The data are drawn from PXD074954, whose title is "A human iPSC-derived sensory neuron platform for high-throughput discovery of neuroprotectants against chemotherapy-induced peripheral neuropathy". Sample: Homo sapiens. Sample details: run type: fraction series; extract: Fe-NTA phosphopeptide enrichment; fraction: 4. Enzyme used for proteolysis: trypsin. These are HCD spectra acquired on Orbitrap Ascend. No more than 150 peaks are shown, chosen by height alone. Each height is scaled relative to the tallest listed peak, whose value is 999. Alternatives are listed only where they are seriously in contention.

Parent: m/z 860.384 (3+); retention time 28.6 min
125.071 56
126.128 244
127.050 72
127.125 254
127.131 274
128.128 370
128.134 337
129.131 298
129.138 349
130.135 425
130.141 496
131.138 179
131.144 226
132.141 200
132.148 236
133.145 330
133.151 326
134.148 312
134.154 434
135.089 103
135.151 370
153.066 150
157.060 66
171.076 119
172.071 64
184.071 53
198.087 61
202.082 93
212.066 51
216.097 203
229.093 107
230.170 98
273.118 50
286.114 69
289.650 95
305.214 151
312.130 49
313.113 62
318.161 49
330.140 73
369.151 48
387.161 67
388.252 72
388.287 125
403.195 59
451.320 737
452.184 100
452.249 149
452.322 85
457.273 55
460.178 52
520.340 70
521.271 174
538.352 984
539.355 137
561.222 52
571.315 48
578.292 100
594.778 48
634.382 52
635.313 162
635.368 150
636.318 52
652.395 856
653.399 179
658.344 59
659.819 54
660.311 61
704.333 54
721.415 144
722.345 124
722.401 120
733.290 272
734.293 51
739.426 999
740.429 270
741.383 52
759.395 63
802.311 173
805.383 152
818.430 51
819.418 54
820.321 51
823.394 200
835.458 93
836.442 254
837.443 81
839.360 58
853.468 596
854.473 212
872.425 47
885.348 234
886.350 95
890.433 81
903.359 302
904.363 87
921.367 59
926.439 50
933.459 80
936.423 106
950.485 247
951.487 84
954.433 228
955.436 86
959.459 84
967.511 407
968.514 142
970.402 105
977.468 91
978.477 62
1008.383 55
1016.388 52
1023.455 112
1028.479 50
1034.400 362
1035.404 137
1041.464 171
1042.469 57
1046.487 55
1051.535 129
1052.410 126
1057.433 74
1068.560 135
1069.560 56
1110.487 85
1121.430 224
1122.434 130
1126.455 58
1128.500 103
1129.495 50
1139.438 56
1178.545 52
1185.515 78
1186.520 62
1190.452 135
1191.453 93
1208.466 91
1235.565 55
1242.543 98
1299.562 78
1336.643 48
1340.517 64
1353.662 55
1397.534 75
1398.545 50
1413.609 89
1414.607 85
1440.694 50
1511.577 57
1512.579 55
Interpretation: [TMTpro]-M[Oxidation]S[Phospho]GGSTMSSGGGNTNNSNSK[TMTpro] 0.99
PTMs: a TMTpro tag on the N-terminus, oxidation on M1, phosphorylation on S2 and a TMTpro tag on K20; Calculated mass: 2578.1286 Da; Bonds covered: 16 of 19; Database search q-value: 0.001; Protein's organism: Homo sapiens; Neutral mass: 2578.130 Da
Fragment ions:
126.128	tag reporter
127.125	tag reporter
127.131	tag reporter
128.128	tag reporter
128.134	tag reporter
129.131	tag reporter
129.138	tag reporter
130.135	tag reporter
130.141	tag reporter
131.138	tag reporter
131.144	tag reporter
132.141	tag reporter
132.148	tag reporter
133.145	tag reporter
133.151	tag reporter
134.148	tag reporter
134.154	tag reporter
135.151	tag reporter
172.071	GN internal
184.071	NS-H2O internal
198.087	NT-H2O internal
202.082	NS internal
216.097	NT internal
229.093	NN internal
273.118	GNT internal
286.114	GGGN internal
305.214	tag ion
312.130	NTN-H2O internal
330.140	NTN internal
387.161	GNTN internal
451.320	y1
452.249	b1
452.322	y1 isotope
520.340	y2-H2O
521.271	b2-H3PO4
538.352	y2
539.355	y2 isotope
578.292	b3-H3PO4
634.382	y3-H2O
635.313	b4-H3PO4
635.368	y3-NH3
636.318	b4-H3PO4 isotope
652.395	y3
653.399	y3 isotope
721.415	y4-H2O
722.345	b5-H3PO4
722.401	y4-NH3
733.290	b4
734.293	b4 isotope
739.426	y4
740.429	y4 isotope
802.311	b5-H2O
820.321	b5
823.394	b6-H3PO4
835.458	y5-H2O
836.442	y5-NH3
837.443	y5-NH3 isotope
853.468	y5
854.473	y5 isotope
903.359	b6-H2O
904.363	b6-H2O isotope
921.367	b6
950.485	y6-NH3
951.487	y6-NH3 isotope
954.433	b7-H3PO4
955.436	b7-H3PO4 isotope
967.511	y6
968.514	y6 isotope
1034.400	b7-H2O
1035.404	b7-H2O isotope
1041.464	b8-H3PO4
1042.469	b8-H3PO4 isotope
1051.535	y7-NH3
1052.410	b7
1068.560	y7
1069.560	y7 isotope
1121.430	b8-H2O
1122.434	b8-H2O isotope
1128.500	b9-H3PO4
1129.495	b9-H3PO4 isotope
1139.438	b8
1185.515	b10-H3PO4
1186.520	b10-H3PO4 isotope
1208.466	b9-H2O
1242.543	b11-H3PO4
1299.562	b12-H3PO4
1336.643	y11-NH3
1340.517	b11
1353.662	y11
1397.534	b12
1398.545	b12 isotope
1413.609	b13-H3PO4
1414.607	b13-H3PO4 isotope
1440.694	y12
1511.577	b13
1512.579	b13 isotope